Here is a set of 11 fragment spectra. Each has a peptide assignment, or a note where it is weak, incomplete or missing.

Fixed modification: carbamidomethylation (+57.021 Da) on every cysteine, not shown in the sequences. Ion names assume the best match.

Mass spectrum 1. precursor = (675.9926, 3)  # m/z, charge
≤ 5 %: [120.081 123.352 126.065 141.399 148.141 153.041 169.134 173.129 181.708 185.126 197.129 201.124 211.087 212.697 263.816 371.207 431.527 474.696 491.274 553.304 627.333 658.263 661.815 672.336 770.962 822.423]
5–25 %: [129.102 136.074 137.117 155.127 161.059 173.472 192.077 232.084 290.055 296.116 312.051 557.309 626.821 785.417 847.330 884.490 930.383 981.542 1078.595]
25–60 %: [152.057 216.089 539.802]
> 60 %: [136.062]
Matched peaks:
y1: 155.127
y3: 371.207
y5: 557.309
y6: 672.336
y7: 785.417
y8: 884.490
y9: 981.542
y9^2: 491.274
y10: 1078.595
y10^2: 539.802
b8: 847.330
b9^2: 474.696
y1-H2O: 137.117
b6-H2O: 658.263
b9-H2O: 930.383
Likeliest peptide: SGR(+10.01)S(+79.97)PTGNTPPVIDSVSEK(+8.01) (75%); else S(+79.97)GR(+10.01)SPTGNTPPVIDSVSEK(+8.01) (20%)
The fragments leave the site open.
Protein match: Adenomatous polyposis coli protein (APC, P25054) | Species: Homo sapiens | Measured neutral mass: 2024.956 Da

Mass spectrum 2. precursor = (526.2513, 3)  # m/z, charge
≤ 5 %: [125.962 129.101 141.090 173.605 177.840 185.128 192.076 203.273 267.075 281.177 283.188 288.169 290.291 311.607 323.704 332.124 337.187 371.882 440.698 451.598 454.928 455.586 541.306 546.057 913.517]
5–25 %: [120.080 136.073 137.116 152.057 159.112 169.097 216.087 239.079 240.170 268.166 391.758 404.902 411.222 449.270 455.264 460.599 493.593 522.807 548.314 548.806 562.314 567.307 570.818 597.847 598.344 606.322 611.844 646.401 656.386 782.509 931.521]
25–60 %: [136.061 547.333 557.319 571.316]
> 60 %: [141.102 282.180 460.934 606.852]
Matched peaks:
y1: 185.128
y2: 282.180
y3: 411.222
y4: 547.333
y5: 646.401
y5^2: 323.704
y6: 782.509
y6^2: 391.758
y7^2: 449.270
y8^2: 522.807
b2: 267.075
y9-H3PO4^2: 557.319
y10-H3PO4^2: 606.852
y11-H3PO4^2: 656.386
b2-H3PO4: 169.097
b3-H3PO4: 268.166
a2: 239.079
precursor-H3PO4^3: 493.593
imm. F: 120.080
y2+i: 283.188
Likeliest peptide: S(+79.97)VVS(+79.97)FDK(+8.01)VK(+8.01)EPR(+10.01) (99%)
Mods: phosphorylation on S1, phosphorylation on S4, a heavy SILAC label on K7, a heavy SILAC label on K9 and a heavy SILAC label on R12 | Calculated mass: 1575.7309 Da | Mass error: +0.7 ppm | Matched intensity: 47% | Cleavages seen: 9 of 11 | Protein match: Scaffold attachment factor B1 (SAFB, Q15424) | Species: Homo sapiens | Measured neutral mass: 1575.732 Da | Order taken from the database: S1-V2, V3-S4

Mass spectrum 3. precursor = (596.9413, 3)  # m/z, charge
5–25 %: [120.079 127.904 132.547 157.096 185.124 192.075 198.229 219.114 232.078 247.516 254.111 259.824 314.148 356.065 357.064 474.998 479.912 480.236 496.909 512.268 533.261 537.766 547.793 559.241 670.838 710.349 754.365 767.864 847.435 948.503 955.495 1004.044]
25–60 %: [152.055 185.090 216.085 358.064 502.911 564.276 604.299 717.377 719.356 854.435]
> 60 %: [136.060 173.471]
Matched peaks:
y1: 185.124
y4: 533.261
y5: 604.299
y6: 717.377
y7: 854.435
y8: 955.495
y11^2: 670.838
y12^2: 719.356
y12^3: 479.912
b2: 185.090
y9-H2O^2: 537.766
y12-H2O^2: 710.349
b3-H3PO4: 254.111
a2: 157.096
precursor-H3PO4^3: 564.276
imm. F: 120.079
Likeliest peptide: SPS(+79.97)PFTHTHLAQGYR(+10.01) (75%); else S(+79.97)PSPFTHTHLAQGYR(+10.01) (25%)
The fragments leave the site open.
Protein match: Breast cancer type 1 susceptibility protein (BRCA1, P38398) | Species: Homo sapiens | Measured neutral mass: 1787.802 Da

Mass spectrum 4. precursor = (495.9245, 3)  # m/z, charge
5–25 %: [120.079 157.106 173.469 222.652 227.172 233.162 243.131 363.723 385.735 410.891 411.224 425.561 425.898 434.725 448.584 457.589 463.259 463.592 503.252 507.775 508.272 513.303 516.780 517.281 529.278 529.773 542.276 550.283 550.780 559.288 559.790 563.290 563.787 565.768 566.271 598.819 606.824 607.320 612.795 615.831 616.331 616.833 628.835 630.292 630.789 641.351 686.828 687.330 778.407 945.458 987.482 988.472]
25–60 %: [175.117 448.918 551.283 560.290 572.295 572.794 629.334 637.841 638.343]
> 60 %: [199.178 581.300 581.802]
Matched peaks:
y1: 175.117
y3^2: 222.652
y6^2: 434.725
y8^2: 565.768
y9^2: 630.292
y10^2: 686.828
b2: 227.172
y1-H2O: 157.106
y6-H3PO4^2: 385.735
y8-H3PO4^2: 516.780
y9-H3PO4^2: 581.300
y10-H3PO4^2: 637.841
b9-H3PO4^2: 529.278
a2: 199.178
precursor-H3PO4^3: 463.259
imm. F: 120.079
y8-H3PO4^2+i: 517.281
b9-H3PO4^2+i: 529.773
y9-H3PO4^2+i: 581.802
y10-H3PO4^2+i: 638.343
Likeliest peptide: LLEFDRTS(+79.97)IRR (80%); else LLEFDRT(+79.97)SIRR (15%)
The fragments leave the site open.
Protein match: Activating signal cointegrator 1 (TRIP4, Q15650) | Species: Homo sapiens | Measured neutral mass: 1484.752 Da

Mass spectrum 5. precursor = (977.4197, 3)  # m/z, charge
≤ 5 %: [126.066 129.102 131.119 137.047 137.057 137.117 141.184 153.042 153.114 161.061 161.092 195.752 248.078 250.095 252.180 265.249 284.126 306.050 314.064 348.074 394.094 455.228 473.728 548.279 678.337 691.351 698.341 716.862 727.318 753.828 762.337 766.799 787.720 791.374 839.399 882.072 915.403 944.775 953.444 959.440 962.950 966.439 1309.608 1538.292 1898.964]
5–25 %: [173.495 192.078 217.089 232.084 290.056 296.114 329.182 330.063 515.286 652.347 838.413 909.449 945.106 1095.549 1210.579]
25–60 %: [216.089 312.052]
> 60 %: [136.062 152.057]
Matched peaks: none made
Likeliest peptide: unknown
Measured neutral mass: 2929.237 Da

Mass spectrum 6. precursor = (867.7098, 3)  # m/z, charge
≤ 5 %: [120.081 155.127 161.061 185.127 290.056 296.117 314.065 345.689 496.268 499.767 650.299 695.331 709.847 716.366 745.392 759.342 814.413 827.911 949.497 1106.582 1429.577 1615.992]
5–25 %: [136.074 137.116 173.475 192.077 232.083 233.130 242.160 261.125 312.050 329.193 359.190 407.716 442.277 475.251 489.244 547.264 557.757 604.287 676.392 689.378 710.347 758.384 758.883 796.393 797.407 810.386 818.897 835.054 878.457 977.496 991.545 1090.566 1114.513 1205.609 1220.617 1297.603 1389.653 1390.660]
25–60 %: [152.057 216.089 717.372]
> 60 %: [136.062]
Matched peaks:
y1: 155.127
y2: 242.160
y3: 329.193
y4: 442.277
y6: 676.392
y10: 1114.513
y10^2: 557.757
b4: 547.264
b5: 604.287
b6: 717.372
b6^2: 359.190
b7: 814.413
b7^2: 407.716
b8: 977.496
b8^2: 489.244
b9: 1090.566
b10: 1205.609
y1-H2O: 137.116
b7-NH3: 797.407
b12-H3PO4: 1389.653
b12-H3PO4^2: 695.331
a6: 689.378
a8: 949.497
precursor-H3PO4^3: 835.054
imm. Y: 136.074
b12-H3PO4+i: 1390.660
Likeliest peptide: R(+10.01)HQDGLPYIDDS(+79.97)PSSS(+79.97)PHLSSK(+8.01) (80%); else R(+10.01)HQDGLPYIDDS(+79.97)PSS(+79.97)SPHLSSK(+8.01) (10%); else R(+10.01)HQDGLPYIDDS(+79.97)PS(+79.97)SSPHLSSK(+8.01) (10%)
The fragments leave the site open.
Protein match: Breakpoint cluster region protein (BCR, P11274) | Species: Homo sapiens | Measured neutral mass: 2600.108 Da

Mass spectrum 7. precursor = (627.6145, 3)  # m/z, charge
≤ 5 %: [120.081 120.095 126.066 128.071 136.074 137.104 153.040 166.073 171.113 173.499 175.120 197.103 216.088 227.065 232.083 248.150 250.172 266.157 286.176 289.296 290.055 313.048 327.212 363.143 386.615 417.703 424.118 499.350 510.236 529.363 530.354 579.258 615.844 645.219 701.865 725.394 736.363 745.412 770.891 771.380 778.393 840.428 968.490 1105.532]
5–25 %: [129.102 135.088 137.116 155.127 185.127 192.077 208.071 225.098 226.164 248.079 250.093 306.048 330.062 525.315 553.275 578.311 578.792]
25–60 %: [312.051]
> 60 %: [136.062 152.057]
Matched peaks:
y1: 155.127
y2: 226.164
y3: 327.212
y5: 525.315
y7: 725.394
y8: 840.428
y9: 968.490
y10: 1105.532
y10^2: 553.275
y13^2: 701.865
b2: 225.098
y1-H2O: 137.116
y14-H3PO4^2: 736.363
b6-H2O: 645.219
a2: 197.103
Likeliest peptide: SHSS(+79.97)PSLHQDEAPTTAK(+8.01) (90%); else SHS(+79.97)SPSLHQDEAPTTAK(+8.01) (5%)
The fragments leave the site open.
Mods: phosphorylation on S4 and a heavy SILAC label on K17 | Calculated mass: 1879.8193 Da | Mass error: +1.3 ppm | Matched intensity: 19% | Cleavages seen: 10 of 16 | Protein match: PH and SEC7 domain-containing protein 4 (PSD4, Q8NDX1) | Species: Homo sapiens | Measured neutral mass: 1879.822 Da | Order taken from the database: S1-H2, S3-S4, P5-L7, E11-A12, P13-T14

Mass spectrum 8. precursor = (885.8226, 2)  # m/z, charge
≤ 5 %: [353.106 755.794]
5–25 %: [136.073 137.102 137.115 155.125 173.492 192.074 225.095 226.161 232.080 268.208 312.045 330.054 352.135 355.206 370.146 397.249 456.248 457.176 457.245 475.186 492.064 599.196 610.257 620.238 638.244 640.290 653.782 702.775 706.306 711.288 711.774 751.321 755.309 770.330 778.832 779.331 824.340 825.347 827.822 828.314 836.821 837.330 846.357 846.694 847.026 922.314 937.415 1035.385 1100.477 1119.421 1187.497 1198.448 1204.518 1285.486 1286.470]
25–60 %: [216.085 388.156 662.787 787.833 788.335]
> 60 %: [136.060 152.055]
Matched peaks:
y1: 155.125
y2: 226.161
y3: 355.206
y4: 456.248
b3: 388.156
b4: 475.186
b5: 638.244
y1-H2O: 137.115
y6-H3PO4: 640.290
y8-H3PO4: 922.314
y10-H3PO4: 1198.448
y11-H3PO4: 1285.486
y12-H3PO4^2: 711.774
b3-H2O: 370.146
b4-H2O: 457.176
b5-H2O: 620.238
a5: 610.257
precursor-H3PO4^2: 836.821
imm. Y: 136.073
y4+i: 457.245
precursor-H3PO4^2+i: 837.330
y11-H3PO4+i: 1286.470
Likeliest peptide: YSHSYLS(+79.97)DS(+79.97)DTEAK(+8.01) (98%)
Mods: phosphorylation on S7, phosphorylation on S9 and a heavy SILAC label on K14 | Calculated mass: 1769.6314 Da | Mass error: -0.4 ppm | Matched intensity: 29% | Cleavages seen: 7 of 13 | Protein match: Unconventional myosin-XVIIIa (MYO18A, Q92614) | Species: Homo sapiens | Measured neutral mass: 1769.631 Da | Order taken from the database: Y1-H3, L6-D10

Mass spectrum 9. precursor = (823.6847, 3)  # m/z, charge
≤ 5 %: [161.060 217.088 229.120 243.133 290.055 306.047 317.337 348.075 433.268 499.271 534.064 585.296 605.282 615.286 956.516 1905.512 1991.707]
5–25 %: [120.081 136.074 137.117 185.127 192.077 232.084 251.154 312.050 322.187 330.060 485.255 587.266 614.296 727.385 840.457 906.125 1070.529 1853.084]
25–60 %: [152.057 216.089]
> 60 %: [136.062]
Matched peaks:
y1: 185.127
y2: 322.187
y3: 485.255
y3^2: 243.133
y4: 614.296
y5: 727.385
y6: 840.457
y8: 1070.529
b2: 251.154
b4-H3PO4: 433.268
b5-NH3: 615.286
imm. Y: 136.074
Likeliest peptide: K(+8.01)NS(+79.97)ITEIS(+79.97)DNEDDLLEYHR(+10.01) (60%); else K(+8.01)NS(+79.97)IT(+79.97)EISDNEDDLLEYHR(+10.01) (20%); else K(+8.01)NSIT(+79.97)EIS(+79.97)DNEDDLLEYHR(+10.01) (15%)
The fragments leave the site open.
Protein match: Pleckstrin homology-like domain family B member 1 (PHLDB1, Q86UU1) | Species: Homo sapiens | Measured neutral mass: 2468.032 Da

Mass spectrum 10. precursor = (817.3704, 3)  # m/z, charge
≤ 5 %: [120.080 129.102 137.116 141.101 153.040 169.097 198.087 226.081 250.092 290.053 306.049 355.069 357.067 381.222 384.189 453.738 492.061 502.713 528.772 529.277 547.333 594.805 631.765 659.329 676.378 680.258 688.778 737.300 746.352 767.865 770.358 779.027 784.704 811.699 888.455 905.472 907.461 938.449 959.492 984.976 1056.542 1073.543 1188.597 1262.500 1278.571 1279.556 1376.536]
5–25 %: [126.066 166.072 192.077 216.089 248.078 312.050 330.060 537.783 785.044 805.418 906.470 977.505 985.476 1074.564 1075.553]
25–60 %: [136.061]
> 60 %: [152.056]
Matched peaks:
y3: 381.222
y4: 547.333
y5: 676.378
y6: 805.418
y7: 906.470
y7^2: 453.738
y8: 977.505
y9: 1074.564
y9^2: 537.783
y10: 1188.597
y10^2: 594.805
y11^2: 659.329
y17^2: 984.976
b9^2: 502.713
b11: 1262.500
b11^2: 631.765
b12: 1376.536
b12^2: 688.778
b13^2: 737.300
y1-H2O: 137.116
y7-H2O: 888.455
y8-H2O: 959.492
y9-H2O: 1056.542
y9-H2O^2: 528.772
y9-NH3^2: 529.277
b2-H2O: 169.097
b4-H3PO4: 384.189
b12-H3PO4: 1278.571
b12-NH3^2: 680.258
precursor-H3PO4^3: 784.704
precursor-NH3^3: 811.699
precursor-H3PO4^3+i: 785.044
y7+i: 907.461
y17^2+i: 985.476
y9+i: 1075.553
b12-H3PO4+i: 1279.556
Likeliest peptide: VSQS(+79.97)PSK(+8.01)DSEENPATEER(+10.01)PEK(+8.01) (70%); else VS(+79.97)QSPSK(+8.01)DSEENPATEER(+10.01)PEK(+8.01) (30%)
The fragments leave the site open.
Protein match: Syntaxin-18 (STX18, Q9P2W9) | Species: Homo sapiens | Measured neutral mass: 2449.089 Da

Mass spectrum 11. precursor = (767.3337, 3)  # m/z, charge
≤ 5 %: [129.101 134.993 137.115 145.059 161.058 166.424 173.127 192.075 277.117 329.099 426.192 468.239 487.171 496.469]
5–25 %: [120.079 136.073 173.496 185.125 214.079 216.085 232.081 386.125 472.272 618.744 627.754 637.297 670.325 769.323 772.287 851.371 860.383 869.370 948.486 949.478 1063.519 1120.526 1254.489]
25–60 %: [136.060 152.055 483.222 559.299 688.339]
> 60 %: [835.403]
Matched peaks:
y1: 185.125
y4: 472.272
y5: 559.299
y6: 688.339
y7: 835.403
y8: 948.486
y9: 1063.519
y10: 1120.526
b2: 145.059
b5: 483.222
b7: 637.297
b9: 869.370
y6-H2O: 670.325
y17-H3PO4^2: 860.383
b3-H2O: 214.079
b9-H2O: 851.371
b9-H2O^2: 426.192
b14-H3PO4: 1254.489
b14-H3PO4^2: 627.754
int FE: 277.117
imm. F: 120.079
y8+i: 949.478
Likeliest peptide: SGSK(+8.01)DPGMTGSS(+79.97)GDIFESSSLR(+10.01) (45%); else SGSK(+8.01)DPGMTGS(+79.97)SGDIFESSSLR(+10.01) (40%); else SGSK(+8.01)DPGMT(+79.97)GSSGDIFESSSLR(+10.01) (10%)
The fragments leave the site open.
Protein match: Rho GTPase-activating protein 6 (ARHGAP6, O43182) | Species: Homo sapiens | Measured neutral mass: 2298.979 Da

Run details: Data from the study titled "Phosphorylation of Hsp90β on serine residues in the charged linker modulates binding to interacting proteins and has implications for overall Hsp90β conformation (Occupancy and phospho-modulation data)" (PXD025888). Species of origin: Homo sapiens. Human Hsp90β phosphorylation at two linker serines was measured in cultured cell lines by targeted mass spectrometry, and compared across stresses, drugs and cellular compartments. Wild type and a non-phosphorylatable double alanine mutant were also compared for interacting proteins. Instrument of acquisition: Orbitrap Fusion.